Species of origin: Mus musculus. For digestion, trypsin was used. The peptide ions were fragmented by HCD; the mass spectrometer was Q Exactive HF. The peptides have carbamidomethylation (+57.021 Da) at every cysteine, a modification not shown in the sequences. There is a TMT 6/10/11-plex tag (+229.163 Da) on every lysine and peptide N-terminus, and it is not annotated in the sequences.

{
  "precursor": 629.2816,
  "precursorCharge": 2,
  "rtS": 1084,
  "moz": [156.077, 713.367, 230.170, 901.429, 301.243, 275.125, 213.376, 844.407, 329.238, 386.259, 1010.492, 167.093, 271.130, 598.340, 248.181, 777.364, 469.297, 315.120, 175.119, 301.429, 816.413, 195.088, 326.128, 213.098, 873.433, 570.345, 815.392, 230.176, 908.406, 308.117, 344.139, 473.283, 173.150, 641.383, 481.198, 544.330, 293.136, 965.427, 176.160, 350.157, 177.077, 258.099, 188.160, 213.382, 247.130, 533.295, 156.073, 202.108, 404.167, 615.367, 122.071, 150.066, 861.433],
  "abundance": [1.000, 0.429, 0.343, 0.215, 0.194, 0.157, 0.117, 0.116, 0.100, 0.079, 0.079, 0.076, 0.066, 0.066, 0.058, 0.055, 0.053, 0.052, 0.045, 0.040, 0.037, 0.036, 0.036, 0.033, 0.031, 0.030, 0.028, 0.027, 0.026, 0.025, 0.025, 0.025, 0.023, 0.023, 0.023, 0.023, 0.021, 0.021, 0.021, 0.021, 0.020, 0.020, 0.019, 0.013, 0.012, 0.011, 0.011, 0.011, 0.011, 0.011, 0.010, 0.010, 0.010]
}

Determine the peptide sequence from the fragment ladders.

With m/z 629.2816 and charge 2+, the precursor has a neutral mass of 1256.549 Da.

Start at 19.018 (water plus a proton) and follow the y series from the C-terminus:
y1 156.077: +137.059 = H
y2 293.136: +137.059 = H
y3 350.157: +57.021 = G
y4 481.198: +131.041 = M
What is left from the last y ion to MH+: 776.36 = a gap (residues unknown)

b series, N-terminal end first, starting from the mass of a proton (1.007):
b1 329.238: +328.231 = V with the terminal +229.16
b2 386.259: +57.021 = G
b3 533.295: +147.036 = M(+15.99)
b5 777.364: +244.069 = a gap consistent with D + E, or M(+15.99) + P
b6 908.406: +131.042 = M
b7 965.427: +57.021 = G
Gap between the last b ion and the whole peptide (MH+, less water): 274.12 = possibly H + H

These singly charged ions give only part of the sequence: VGM[Oxidation][244.069]MGHH.

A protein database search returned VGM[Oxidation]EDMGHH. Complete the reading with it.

ED accounts for the 244.069 gap (calc. 244.070).
Whole peptide: calculated 1256.548 Da, measured 1256.549.

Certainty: almost certain, 99%
Marked peaks: 156.077 -> y_1, 293.136 -> y_2, 350.157 -> y_3, 481.198 -> y_4, 329.238 -> b_1, 386.259 -> b_2, 533.295 -> b_3, 777.364 -> b_5, 908.406 -> b_6, 965.427 -> b_7, 275.125 -> y_2-H2O, 469.297 -> b_3-CH4SO, 598.340 -> b_4-CH4SO, 713.367 -> b_5-CH4SO, 844.407 -> b_6-CH4SO, 901.429 -> b_7-CH4SO, 301.243 -> a_1, 326.128 -> internal MGH, 230.170 -> cleaved tag